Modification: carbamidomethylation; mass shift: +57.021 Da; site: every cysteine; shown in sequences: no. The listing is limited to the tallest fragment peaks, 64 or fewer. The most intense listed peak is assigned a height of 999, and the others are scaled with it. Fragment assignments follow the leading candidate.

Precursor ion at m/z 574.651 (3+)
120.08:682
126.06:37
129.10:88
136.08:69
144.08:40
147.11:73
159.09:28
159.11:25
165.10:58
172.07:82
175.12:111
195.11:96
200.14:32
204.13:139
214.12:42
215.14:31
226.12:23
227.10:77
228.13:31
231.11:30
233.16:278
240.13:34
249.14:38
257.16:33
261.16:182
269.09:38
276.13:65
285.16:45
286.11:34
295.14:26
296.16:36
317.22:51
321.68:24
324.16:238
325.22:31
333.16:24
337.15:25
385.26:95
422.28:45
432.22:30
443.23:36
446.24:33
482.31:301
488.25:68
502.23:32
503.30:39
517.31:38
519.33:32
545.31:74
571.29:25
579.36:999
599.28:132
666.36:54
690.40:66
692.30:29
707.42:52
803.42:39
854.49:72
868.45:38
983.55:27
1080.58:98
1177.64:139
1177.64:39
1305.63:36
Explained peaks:
* 120.08 = immonium F
* 175.12 = y1
* 195.11 = internal PP
* 214.12 = internal VGG
* 226.12 = internal QP
* 227.10 = internal PE
* 233.16 = a2
* 261.16 = b2
* 276.13 = internal FQ
* 285.16 = internal VGGA
* 324.16 = internal PPE
* 385.26 = y3
* 482.31 = y4
* 502.23 = internal PEFQ
* 517.31 = a6
* 545.31 = b6
* 579.36 = y5
* 599.28 = internal PPEFQ
* 690.40 = y6-NH3
* 707.42 = y6
* 854.49 = y7
* 868.45 = b9
* 1080.58 = y9
* 1177.64 = y10
Plausible peptides:
1. LFVGGAPPEFQPPPLR: 99%
Elemental formula: C83H124N20O20
Share of listed intensity explained: 70%
Neutral mass: 1720.931 Da
Order not shown by the fragments: L1-F2, V3-A6, P8-E9, P14-L15
Likely interfering peptide: NGNLQYDLHYWLGK [z=3] - y1 147.11, b2 172.07, y2 204.13, b3 286.11, y3 317.22, y4 503.30, y5 666.36, y6 803.42

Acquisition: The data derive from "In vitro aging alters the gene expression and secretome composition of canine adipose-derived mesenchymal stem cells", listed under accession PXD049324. Biological source: Canis lupus familiaris. Conditions of this sample: strain: adipose-derived mesenchymal stem cells; material: secretome (conditioned culture medium); health: healthy donor; medium: serum-free DMEM low glucose, 48 h; extract: TCA/deoxycholate protein precipitation, trypsin digest. For digestion, trypsin was used. Instrument = Q Exactive Plus.